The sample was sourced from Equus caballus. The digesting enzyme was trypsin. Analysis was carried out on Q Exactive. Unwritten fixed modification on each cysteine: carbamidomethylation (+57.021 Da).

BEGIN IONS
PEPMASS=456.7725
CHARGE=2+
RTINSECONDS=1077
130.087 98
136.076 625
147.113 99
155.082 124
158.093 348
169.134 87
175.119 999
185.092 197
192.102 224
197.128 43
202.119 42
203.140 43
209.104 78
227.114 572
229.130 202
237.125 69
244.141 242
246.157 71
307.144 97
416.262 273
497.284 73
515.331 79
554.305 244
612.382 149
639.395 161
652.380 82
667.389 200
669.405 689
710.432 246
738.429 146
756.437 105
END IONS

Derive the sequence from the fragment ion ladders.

Charge 2+ and m/z 456.7725 put the neutral mass of the precursor at 911.530 Da.

The y-ion series, read from the C-terminus, with a start of 19.018 (water plus a proton):
y1 175.119: +156.101 = R
y2 246.157: +71.038 = A
y4 416.262: +170.105 = a gap, perhaps A + V, or G + L/I
y5 515.331: +99.069 = V
y6 612.382: +97.051 = P
y7 669.405: +57.023 = G
Between the last y ion and the whole peptide (MH+): 243.13 = a gap, perhaps D + K, or R + S

In the b series, reading runs from the N-terminus and begins at a proton (1.007):
b2 244.141: +243.134 = a gap, perhaps D + K, or R + S
b(n) 497.284: +253.143 = a gap, perhaps P + R
b(n) 554.305: +57.021 = G
b(n) 667.389: +113.084 = L/I
b(n) 738.429: +71.040 = A
End of the b ladder to MH+ - H2O: 156.10 = R

Sequence with mass gaps: {243.134}GPVGLAR. Read L as L or I.

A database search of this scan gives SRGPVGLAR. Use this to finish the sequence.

Gap 243.134 -> SR (243.133)
Total: 911.530 Da calculated, 911.530 Da from the precursor.

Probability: 0.99
Peak annotations: 155.082 [int(GP)]; 158.093 [y1-17]; 169.134 [int(PV-28)]; 175.119 [y1]; 197.128 [int(PV)]; 227.114 [b2-17]; 229.130 [y2-17]; 244.141 [b2]; 246.157 [y2]; 416.262 [y4]; 497.284 [b5]; 515.331 [y5]; 554.305 [b6]; 612.382 [y6]; 639.395 [a7]; 652.380 [y7-17]; 667.389 [b7]; 669.405 [y7]; 710.432 [a8]; 738.429 [b8]